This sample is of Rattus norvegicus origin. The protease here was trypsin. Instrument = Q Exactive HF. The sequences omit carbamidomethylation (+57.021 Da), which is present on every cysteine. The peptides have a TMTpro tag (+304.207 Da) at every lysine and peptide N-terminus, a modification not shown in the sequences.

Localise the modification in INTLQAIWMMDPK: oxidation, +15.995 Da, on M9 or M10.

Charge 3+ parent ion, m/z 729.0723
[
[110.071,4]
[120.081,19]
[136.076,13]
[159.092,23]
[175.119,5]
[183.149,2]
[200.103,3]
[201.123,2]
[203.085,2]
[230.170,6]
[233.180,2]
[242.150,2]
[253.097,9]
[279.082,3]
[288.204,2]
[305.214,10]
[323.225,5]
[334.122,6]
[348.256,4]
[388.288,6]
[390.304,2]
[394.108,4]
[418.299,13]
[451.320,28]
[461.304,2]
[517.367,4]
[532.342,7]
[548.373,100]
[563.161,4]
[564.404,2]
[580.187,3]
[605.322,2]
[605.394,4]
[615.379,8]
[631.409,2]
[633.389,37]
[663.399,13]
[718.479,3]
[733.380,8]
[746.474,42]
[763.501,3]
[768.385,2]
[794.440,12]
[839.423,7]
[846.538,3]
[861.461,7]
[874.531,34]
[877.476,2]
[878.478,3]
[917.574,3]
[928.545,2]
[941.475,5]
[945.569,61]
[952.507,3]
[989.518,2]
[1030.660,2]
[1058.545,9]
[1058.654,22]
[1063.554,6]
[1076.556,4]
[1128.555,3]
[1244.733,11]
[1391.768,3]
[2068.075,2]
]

Localization to M9 is in line with y4 at 794.440 and b9 at 1391.768; localization to M10 is not. Site assignment: M9 (INTLQAIWM(ox)MDPK).

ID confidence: confident
Fragment annotation: 548.37 y2 | 945.57 b6 | 746.47 b4 | 633.39 b3 | 874.53 b5 | 451.32 y1 | 159.09 immonium W | 1058.65 b7 | 663.40 y3 | 418.30 b1 | 794.44 y4 | 1244.73 b8 | 305.21 cleaved tag | 615.38 b3-H2O | 532.34 b2 | 334.12 internal-WM(ox) | 1063.55 y6-CH4SO | 941.48 y5 | 394.11 internal-M(ox)MD | 605.39 a3 | 279.08 internal-M(ox)M | 1391.77 b9 | 917.57 a6 | 580.19 internal-WM(ox)MD | 718.48 a4 | 846.54 a5 | 200.10 internal-QA | 390.30 a1 | 928.55 b6-NH3 | 877.48 y5-CH4SO | 242.15 internal-LQ | 1030.66 a7